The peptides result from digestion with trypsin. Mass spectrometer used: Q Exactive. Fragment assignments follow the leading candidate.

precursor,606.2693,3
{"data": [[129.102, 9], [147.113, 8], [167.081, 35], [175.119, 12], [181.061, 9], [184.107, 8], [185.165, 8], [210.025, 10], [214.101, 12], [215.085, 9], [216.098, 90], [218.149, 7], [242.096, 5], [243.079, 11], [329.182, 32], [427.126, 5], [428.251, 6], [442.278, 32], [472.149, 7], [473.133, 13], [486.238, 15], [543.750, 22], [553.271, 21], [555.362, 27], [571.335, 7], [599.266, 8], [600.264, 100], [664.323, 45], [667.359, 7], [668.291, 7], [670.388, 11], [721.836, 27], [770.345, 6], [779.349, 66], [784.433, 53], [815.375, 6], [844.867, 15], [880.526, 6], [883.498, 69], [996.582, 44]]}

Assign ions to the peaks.
600.264 = precursor-H2O^3+, 779.349 = y(12)^2+, 664.323 = y(10)^2+, 721.836 = y(11)^2+, 543.750 = y(8)^2+, 553.271 = y(4), 486.238 = y(7)^2+, 844.867 = y(13)^2+, 473.133 = b(4)-NH3, 175.119 = y(1), 243.079 = b(2)-NH3, 599.266 = y(9)-NH3^2+, 472.149 = b(4)-H2O, 770.345 = y(12)-H2O^2+, 815.375 = y(6), 242.096 = b(2)-H2O

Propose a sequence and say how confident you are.
  QMDDLQDRFDSYQR	confident, 99%
Apparently also in the isolation window: SQIVNDLPLGR/2 at m/z 606.34, with 216.098 = b(2), 329.182 = b(3), 428.251 = b(4), 442.278 = y(4), 555.362 = y(5), 670.388 = y(6), 784.433 = y(7), 883.498 = y(8), 996.582 = y(9)